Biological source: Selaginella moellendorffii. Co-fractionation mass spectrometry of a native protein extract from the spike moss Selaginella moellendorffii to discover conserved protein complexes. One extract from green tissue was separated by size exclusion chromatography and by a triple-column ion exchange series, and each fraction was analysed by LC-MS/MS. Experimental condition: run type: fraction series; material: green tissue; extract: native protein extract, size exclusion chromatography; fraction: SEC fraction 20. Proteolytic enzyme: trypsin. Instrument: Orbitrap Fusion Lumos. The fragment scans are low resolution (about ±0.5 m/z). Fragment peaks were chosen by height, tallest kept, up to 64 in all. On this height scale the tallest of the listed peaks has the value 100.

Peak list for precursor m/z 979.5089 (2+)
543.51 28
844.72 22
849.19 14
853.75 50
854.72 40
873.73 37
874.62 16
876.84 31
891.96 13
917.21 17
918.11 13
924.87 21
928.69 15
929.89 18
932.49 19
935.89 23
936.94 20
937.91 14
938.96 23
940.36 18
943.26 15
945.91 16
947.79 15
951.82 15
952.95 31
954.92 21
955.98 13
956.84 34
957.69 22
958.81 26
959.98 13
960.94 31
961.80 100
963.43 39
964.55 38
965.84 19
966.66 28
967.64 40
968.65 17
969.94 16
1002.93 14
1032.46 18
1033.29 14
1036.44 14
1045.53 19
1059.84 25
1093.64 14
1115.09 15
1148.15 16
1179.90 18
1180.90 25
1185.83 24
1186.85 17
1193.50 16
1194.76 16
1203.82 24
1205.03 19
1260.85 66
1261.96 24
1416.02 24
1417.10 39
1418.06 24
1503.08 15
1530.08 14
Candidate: SAAAGAIGVGGSGGTGMISPALR
Confidence: 99%
Alternatives: none close
Mods: none; Calculated monoisotopic mass: 1957.0051 Da; Share of listed intensity explained: 29%; Precursor neutral mass: 1957.003 Da; Order not shown by the fragments: S1-A6, G8-V9, G11-S12, G16-I18, P20-R23
Interpreted peaks:
543.51 28 y5
844.72 22 y8
849.19 14 none
853.75 50 none
854.72 40 none
873.73 37 none
874.62 16 none
876.84 31 none
891.96 13 none
917.21 17 none
918.11 13 none
924.87 21 none
928.69 15 y9-NH3 or a13
929.89 18 none
932.49 19 none
935.89 23 none
936.94 20 none
937.91 14 none
938.96 23 none
940.36 18 none
943.26 15 none
945.91 16 y9
947.79 15 none
951.82 15 none
952.95 31 none
954.92 21 none
955.98 13 none
956.84 34 b13
957.69 22 b13 13C
958.81 26 none
959.98 13 none
960.94 31 none
961.80 100 none
963.43 39 none
964.55 38 none
965.84 19 none
966.66 28 none
967.64 40 none
968.65 17 none
969.94 16 none
1002.93 14 y10
1032.46 18 none
1033.29 14 none
1036.44 14 none
1045.53 19 none
1059.84 25 y11
1093.64 14 none
1115.09 15 none
1148.15 16 none
1179.90 18 none
1180.90 25 none
1185.83 24 y13-H2O
1186.85 17 y13-H2O 13C
1193.50 16 none
1194.76 16 none
1203.82 24 y13
1205.03 19 none
1260.85 66 y14
1261.96 24 y14 13C
1416.02 24 b18
1417.10 39 y16
1418.06 24 y16 13C
1503.08 15 b19
1530.08 14 y17